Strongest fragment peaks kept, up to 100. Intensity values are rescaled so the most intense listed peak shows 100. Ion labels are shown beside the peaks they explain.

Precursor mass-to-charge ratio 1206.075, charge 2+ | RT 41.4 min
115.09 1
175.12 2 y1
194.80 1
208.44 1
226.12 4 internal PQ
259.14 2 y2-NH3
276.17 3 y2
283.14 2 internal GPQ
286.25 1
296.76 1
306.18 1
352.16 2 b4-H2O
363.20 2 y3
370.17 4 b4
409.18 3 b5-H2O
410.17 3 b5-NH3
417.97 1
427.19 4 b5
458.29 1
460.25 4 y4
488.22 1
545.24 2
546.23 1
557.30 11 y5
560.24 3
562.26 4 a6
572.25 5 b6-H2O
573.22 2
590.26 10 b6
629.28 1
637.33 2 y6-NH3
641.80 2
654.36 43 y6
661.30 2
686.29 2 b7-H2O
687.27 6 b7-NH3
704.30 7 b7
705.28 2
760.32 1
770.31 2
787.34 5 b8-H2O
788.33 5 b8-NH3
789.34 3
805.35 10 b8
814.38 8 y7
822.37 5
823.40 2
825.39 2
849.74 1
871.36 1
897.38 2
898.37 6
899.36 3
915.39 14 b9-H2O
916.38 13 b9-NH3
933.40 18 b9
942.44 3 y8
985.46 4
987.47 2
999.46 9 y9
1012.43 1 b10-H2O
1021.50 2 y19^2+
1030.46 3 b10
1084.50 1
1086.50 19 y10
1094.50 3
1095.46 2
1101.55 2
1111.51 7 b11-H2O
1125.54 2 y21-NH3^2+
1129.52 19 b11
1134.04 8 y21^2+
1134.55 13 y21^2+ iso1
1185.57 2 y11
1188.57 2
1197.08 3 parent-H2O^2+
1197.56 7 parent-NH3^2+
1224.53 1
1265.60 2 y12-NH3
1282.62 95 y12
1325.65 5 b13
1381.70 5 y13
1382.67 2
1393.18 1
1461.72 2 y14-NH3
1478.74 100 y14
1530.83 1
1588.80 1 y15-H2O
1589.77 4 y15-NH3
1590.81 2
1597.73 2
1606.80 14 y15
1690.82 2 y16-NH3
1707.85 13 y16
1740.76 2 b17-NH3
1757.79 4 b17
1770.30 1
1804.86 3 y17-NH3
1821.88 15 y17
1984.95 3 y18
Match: SGPQGYNTQPVPVSGQC[Carbamidomethyl]PPPSTR
Probability: 99%
Lower-ranked matches: nothing close
Mods: carbamidomethylation on C17
Molecular formula: C102H159N31O35S
Theoretical neutral mass: 2410.1336 Da
Matched intensity: 88%
Backbone bonds with an ion: 20 of 22
Protein's organism: Homo sapiens
Stretches of unproven order: S1-G2, P3-Q4

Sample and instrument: Species of origin: Homo sapiens. Frag. method: HCD.